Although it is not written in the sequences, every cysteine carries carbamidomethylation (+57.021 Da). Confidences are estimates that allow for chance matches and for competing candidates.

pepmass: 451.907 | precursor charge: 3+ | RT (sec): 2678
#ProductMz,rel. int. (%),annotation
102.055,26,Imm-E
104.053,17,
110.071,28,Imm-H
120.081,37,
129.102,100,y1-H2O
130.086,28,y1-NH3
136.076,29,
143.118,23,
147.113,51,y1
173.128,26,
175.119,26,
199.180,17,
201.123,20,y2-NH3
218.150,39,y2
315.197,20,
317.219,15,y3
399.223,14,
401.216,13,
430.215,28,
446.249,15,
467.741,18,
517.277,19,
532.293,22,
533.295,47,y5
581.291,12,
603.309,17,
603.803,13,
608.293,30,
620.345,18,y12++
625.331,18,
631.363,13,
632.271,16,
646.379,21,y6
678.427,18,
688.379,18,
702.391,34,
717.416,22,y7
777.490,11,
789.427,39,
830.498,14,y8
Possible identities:
1. NGNTHLALSEVAK | 90%
Modifications: none; Theoretical neutral mass: 1352.7048 Da; Matched intensity: 43%; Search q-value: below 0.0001; Order taken from the database: G2-H5, S9-E10

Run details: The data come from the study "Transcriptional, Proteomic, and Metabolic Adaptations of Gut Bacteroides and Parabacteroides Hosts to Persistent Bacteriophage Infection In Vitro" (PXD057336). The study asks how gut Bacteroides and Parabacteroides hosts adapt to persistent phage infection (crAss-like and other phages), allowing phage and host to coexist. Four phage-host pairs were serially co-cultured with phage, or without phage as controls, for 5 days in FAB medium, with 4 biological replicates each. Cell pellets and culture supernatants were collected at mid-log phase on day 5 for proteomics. The protease used was trypsin. Mass spectrometer Orbitrap Exploris 480, fragmentation HCD.